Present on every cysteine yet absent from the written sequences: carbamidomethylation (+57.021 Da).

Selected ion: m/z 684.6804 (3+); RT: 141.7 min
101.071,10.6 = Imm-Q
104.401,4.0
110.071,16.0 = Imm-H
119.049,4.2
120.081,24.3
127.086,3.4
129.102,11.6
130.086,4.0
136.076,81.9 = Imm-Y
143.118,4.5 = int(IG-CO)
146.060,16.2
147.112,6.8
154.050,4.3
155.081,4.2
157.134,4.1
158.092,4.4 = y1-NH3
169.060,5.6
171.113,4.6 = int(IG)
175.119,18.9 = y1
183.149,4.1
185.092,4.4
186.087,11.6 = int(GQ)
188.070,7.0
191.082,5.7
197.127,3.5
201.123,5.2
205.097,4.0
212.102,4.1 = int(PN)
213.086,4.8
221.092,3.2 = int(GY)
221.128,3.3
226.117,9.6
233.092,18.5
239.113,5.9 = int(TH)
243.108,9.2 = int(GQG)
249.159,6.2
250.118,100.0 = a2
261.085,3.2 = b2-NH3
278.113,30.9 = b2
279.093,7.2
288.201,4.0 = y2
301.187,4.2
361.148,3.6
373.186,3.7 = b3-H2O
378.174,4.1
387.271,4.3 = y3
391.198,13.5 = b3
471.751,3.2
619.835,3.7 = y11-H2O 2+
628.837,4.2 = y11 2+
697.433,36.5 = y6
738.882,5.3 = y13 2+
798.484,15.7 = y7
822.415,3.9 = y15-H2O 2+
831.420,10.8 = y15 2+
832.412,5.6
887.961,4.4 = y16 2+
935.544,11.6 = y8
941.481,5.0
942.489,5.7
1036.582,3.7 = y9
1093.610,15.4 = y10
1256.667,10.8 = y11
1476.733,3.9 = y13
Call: NYIGQGYYGTHTPNVVLR
Assignment confidence: firm, 99%
Share of listed intensity explained: 69%; Bond coverage: 12 of 17; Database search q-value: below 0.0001; Protein: Glycine dehydrogenase (decarboxylating) (gcvP, Q7WP29); Position in protein: 80-97

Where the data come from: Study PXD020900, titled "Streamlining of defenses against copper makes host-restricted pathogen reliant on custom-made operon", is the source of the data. organism=Bordetella bronchiseptica. Experimental condition: material: cells; medium: Stainer-Scholte medium. Protease for the digest: trypsin. Mass spectrometer: Q Exactive.